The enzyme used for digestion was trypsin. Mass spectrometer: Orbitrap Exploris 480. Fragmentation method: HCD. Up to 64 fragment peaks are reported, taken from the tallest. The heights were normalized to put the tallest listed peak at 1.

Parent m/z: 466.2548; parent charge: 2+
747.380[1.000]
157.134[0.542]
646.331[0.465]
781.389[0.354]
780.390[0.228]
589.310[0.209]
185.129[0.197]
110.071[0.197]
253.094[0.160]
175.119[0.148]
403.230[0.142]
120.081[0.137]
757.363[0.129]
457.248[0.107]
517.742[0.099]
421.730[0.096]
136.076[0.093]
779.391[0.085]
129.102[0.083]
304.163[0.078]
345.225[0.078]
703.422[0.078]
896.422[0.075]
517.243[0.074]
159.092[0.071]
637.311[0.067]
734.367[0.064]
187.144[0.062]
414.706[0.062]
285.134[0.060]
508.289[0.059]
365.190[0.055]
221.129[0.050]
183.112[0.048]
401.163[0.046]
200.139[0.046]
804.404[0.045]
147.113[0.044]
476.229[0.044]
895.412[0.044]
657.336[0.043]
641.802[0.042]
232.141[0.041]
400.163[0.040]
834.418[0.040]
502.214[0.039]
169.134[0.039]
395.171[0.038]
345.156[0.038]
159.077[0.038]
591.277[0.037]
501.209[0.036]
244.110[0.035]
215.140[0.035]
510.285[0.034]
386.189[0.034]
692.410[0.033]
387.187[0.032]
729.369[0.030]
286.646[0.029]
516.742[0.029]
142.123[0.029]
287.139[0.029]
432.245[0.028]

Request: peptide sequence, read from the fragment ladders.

The 2+ precursor ion, m/z 466.2548, has neutral mass 930.495 Da.

y series (read from the C-terminus; start 19.018, water plus a proton):
y1 175.119: +156.101 = R
y2 304.163: +129.044 = E
y3 403.230: +99.067 = V
y4 589.310: +186.080 = W
y5 646.331: +57.021 = G
y6 747.380: +101.049 = T
From the final y ion to the whole peptide (MH+): 184.12 = a gap that may be A + L/I (this step gives no order)

What the steps support is <184.12>TGWVER; they leave the rest open.

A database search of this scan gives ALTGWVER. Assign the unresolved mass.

AL weighs 184.121, for the gap of 184.12.
The peptide's calculated mass is 930.492 Da.

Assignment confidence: 99%
Explained peaks:
a2+ 157.134
int. TG 159.077
imm. W 159.092
y1+ 175.119
b2+ 185.129
int. LT-CO 187.144
int. LT 215.140
int. GW 244.110
y4-NH3++ 286.646
y2-NH3+ 287.139
y2+ 304.163
int. TGW 345.156
y6-H2O++ 365.190
y3+ 403.230
y7-H2O++ 421.730
prec-H2O++ 457.248
y4+ 589.310
y5+ 646.331
y6-H2O+ 729.369
y6+ 747.380